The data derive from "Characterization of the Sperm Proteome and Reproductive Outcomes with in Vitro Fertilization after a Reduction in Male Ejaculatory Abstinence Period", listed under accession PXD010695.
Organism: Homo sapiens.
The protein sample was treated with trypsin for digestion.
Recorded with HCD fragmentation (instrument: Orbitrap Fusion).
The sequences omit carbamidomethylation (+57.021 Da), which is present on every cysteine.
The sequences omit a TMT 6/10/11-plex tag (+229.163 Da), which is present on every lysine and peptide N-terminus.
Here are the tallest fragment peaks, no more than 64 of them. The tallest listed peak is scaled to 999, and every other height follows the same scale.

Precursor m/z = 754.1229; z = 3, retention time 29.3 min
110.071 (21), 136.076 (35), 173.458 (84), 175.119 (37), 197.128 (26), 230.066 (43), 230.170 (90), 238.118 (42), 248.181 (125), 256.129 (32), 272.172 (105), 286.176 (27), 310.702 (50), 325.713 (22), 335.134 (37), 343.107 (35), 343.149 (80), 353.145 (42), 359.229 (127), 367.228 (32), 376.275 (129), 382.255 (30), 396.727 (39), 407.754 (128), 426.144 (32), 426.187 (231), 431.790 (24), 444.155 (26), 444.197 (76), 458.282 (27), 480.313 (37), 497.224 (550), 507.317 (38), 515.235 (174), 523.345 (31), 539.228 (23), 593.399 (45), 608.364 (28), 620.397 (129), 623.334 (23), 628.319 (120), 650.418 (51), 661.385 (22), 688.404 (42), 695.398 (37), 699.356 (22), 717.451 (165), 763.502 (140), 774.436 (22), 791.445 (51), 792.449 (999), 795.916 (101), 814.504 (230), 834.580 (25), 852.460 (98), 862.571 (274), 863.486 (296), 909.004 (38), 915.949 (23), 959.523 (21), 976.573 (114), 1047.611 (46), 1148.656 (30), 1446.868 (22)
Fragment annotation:
mz,ion
862.57,b(6)
814.50,y(5)
717.45,y(4)
763.50,b(5)
620.40,y(3)
376.28,y(1)
407.75,y(5)^2+
359.23,y(4)^2+
230.17,intact tag
650.42,b(4)
310.70,y(3)^2+
593.40,b(3)
238.12,internal PAS-18
480.31,b(2)
256.13,internal PAS
367.23,b(1)
523.35,y(2)
382.26,b(5)^2+
834.58,a(6)
431.79,b(6)^2+
325.71,b(4)^2+
110.07,immonium H
Ranked matches: {"HIIGLVPASISEPPPFK": "almost certain, 99%"}
Mods: only the fixed ones
Molecular formula: C102[13C]8H176N22[15N]2O26
Monoisotopic mass: 2259.3397 Da
Error: +3.2 ppm
Backbone bonds with an ion: 11 of 16
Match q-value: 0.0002
From protein: E3 ubiquitin-protein ligase MYCBP2 (MYCBP2, O75592)
Species: Homo sapiens
Order not fixed by the main ion series: P7-E12